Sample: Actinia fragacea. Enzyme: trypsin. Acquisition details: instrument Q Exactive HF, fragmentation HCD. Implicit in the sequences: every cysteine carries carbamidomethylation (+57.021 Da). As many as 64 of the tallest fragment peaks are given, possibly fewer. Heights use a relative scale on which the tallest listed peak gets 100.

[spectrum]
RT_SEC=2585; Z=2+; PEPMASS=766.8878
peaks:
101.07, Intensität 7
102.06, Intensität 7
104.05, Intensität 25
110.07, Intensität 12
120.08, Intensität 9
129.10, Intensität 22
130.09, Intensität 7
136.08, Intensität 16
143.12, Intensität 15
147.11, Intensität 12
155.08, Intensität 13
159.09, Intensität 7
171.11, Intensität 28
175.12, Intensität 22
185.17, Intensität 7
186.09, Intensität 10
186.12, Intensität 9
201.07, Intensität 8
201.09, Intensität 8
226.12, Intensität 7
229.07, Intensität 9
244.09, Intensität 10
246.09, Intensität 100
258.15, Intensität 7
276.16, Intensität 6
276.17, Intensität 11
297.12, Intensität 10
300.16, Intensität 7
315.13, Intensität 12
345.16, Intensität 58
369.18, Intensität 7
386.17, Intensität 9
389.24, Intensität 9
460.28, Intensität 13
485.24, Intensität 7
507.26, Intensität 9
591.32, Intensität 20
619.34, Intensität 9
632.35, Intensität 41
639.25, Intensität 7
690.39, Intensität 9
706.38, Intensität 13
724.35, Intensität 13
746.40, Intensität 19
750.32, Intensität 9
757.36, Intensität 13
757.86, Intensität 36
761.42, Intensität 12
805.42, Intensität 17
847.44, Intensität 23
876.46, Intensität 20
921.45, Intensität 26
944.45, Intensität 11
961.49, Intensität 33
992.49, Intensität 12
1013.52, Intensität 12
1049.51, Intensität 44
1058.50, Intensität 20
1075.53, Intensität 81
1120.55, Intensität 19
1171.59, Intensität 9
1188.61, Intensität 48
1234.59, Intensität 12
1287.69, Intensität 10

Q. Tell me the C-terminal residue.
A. Arginine (R).

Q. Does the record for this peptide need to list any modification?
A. None.

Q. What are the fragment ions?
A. y1 175.12, y5 632.35, y6 746.40, y7 847.44, y8 961.49, y9 1075.53, y10 1188.61, y11 1287.69, b2 246.09, b3 345.16, y9-NH3 1058.50, y10-NH3 1171.59, b2-NH3 229.07, immonium M 104.05, immonium F 120.08

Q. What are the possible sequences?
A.
* MNVLNNTNPNFVR 0.99

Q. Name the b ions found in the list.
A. b2 and b3.

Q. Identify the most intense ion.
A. What appears at m/z 246.09 is b2, namely the first 2 residues (MN), charge 1+.

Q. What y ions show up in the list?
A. y1, y5, y6, y7, y8, y9, y10 and y11.

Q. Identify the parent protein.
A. Myosin-10-like (LOC116307794, A0A6P8J216, Actinia tenebrosa), residues 653 to 665.